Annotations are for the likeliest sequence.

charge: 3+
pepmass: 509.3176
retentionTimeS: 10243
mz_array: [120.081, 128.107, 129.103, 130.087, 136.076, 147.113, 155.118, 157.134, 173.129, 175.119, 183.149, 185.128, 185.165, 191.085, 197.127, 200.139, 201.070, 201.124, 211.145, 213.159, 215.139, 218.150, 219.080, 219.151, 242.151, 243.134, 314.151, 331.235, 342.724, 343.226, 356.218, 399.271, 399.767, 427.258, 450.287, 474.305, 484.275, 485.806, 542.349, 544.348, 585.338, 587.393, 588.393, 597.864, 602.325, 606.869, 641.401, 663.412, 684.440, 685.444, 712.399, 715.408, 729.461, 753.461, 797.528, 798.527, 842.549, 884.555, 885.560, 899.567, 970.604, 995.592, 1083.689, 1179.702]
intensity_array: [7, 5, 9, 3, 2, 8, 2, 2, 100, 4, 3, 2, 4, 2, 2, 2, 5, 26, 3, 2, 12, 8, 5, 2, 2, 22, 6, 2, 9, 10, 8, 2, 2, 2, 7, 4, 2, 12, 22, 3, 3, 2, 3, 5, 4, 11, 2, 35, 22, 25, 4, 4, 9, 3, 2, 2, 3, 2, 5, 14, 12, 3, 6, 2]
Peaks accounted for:
y1-18 129.10
y1-17 130.09
y1 147.11
internal-LA-28 157.13
a2 173.13
internal-LA 185.13
internal-VL-28 185.17
y2-18 200.14
b2 201.12
internal-VL 213.16
internal-LE-28 215.14
y2 218.15
y2 M+1 219.15
internal-LAG 242.15
internal-LE 243.13
y3 331.24
internal-LEL 356.22
internal-LELA 427.26
y8^2 450.29
y9^2 485.81
y10^2 542.35
y5 544.35
y11-18^2 597.86
y11^2 606.87
y12^2 663.41
y6 729.46
y7 842.55
y8 899.57
y9 970.60
y10 1083.69
Rank 1: TVLELAGIK[Carbamidomethyl]NVLAK
Confidence in the match: 0.90
Modified residues: carbamidomethylation on K9
Formula: C69H124N18O20
Monoisotopic mass: 1524.9239 Da
Mass error: +4.6 ppm
Matched intensity: 69%
Cleavages seen: 11 of 13
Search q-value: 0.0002
Stretches of unproven order: T1-V2, N10-V11

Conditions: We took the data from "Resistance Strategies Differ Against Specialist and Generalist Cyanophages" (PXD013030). Sample details: organism: Synechococcus; treatment: cyanophage infection. Digestion of the proteins employed trypsin. Spectra were recorded on Q Exactive using HCD fragmentation.